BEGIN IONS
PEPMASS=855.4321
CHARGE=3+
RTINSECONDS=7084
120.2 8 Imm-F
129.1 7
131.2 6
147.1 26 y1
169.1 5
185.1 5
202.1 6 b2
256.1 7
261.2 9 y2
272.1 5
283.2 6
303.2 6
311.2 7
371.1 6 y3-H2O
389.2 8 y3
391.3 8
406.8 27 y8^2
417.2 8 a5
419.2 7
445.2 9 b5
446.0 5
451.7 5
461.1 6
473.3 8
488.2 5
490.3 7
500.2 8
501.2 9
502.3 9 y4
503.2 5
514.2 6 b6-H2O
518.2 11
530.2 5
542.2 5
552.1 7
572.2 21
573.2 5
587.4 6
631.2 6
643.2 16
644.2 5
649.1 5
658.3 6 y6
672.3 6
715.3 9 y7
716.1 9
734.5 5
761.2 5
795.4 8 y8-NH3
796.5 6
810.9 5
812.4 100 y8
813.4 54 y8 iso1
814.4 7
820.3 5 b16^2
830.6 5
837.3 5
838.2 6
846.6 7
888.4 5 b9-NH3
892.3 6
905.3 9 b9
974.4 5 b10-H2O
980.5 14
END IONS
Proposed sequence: NSSGVSPLYSPVSFC(cam)GIPGGVLQNK 90%
Modified residues: carbamidomethylation on C15
Chemical formula: C113H178N30O36S
Error: +0.2 ppm
Intensity explained: 51%
Cleavages seen: 11 of 24
Species: Mus musculus
Stretches of unproven order: N1-S2, S3-V5, S6-Y9, S10-G16, G20-V21

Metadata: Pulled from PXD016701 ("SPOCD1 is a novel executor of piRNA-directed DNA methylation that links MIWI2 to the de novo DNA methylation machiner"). The sample was obtained from Mus musculus. Recorded for this sample: material: foetal testis; time: embryonic day 16.5; genotype: Spocd1 HA-tagged (Spocd1HA/+); treatment: benzonase; extract: anti-HA immunoprecipitation. The peptides result from digestion with trypsin. Peptides were fragmented with HCD and the spectra were recorded on Orbitrap Fusion Lumos. MS2 resolution: low (0.5 m/z tolerance).